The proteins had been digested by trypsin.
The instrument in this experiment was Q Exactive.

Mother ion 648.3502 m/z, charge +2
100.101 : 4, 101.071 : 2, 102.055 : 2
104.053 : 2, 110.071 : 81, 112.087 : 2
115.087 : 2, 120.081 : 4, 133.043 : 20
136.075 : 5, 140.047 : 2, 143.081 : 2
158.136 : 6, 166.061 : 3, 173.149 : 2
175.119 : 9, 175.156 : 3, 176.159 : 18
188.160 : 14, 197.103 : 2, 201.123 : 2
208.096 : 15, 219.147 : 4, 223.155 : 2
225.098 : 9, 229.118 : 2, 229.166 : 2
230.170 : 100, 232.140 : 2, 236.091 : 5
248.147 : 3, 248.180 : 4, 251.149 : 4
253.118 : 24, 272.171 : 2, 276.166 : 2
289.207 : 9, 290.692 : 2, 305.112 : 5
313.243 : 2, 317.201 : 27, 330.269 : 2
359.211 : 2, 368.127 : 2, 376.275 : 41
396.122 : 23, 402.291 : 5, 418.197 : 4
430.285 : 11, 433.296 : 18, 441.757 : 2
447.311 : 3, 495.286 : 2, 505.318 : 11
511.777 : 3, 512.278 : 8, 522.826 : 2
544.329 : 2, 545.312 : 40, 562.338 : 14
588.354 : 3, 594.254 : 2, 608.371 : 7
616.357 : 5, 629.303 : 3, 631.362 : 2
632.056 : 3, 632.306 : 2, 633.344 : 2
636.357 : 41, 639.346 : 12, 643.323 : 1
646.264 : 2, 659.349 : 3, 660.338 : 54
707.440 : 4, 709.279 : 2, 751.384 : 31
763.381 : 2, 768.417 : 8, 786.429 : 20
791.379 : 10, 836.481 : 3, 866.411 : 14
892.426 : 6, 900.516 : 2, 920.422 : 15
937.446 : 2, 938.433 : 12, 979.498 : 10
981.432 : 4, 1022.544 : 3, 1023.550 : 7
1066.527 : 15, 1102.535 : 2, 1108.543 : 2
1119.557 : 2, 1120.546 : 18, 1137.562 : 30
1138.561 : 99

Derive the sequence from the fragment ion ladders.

The precursor sits at m/z 648.3502 with charge 2+, so the neutral mass is 1294.686 Da.

y series | from C-terminus | start H2O + H+ (19.018):
y1 376.275: +357.257 = K(+229.16)
y2 505.318: +129.043 = E
y3 636.357: +131.039 = M
y4 751.384: +115.027 = D
y5 866.411: +115.027 = D
y6 979.498: +113.087 = L/I
Delta (MH+ - last y): 316.20 = S with the terminal +229.16

b ladder, starting at 1.007 for a proton, read from the N-terminus:
b1 317.201: +316.194 = S with the terminal +229.16
b2 430.285: +113.084 = L/I
b3 545.312: +115.027 = D
b4 660.338: +115.026 = D
b5 791.379: +131.041 = M
b6 920.422: +129.043 = E
Subtracting water and the last b ion from MH+: 357.26 = K(+229.16)

The peptide (tmt)-SLDDMEK(tmt) is the match, with a theoretical mass of 1294.684 Da. The steps do not tell L from I, so the letters chosen there are not shown by the ladders.

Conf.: 99%
What each peak is: y1 376.275, y2 505.318, y3 636.357, y4 751.384, y5 866.411, y6 979.498, b1 317.201, b2 430.285, b3 545.312, b4 660.338, b5 791.379, b6 920.422, a1 289.207, a2 402.291, a5 763.381, a6 892.426, parent-H2O²⁺ 639.346, imm(E) 102.055, imm(M) 104.053, whole tag 230.170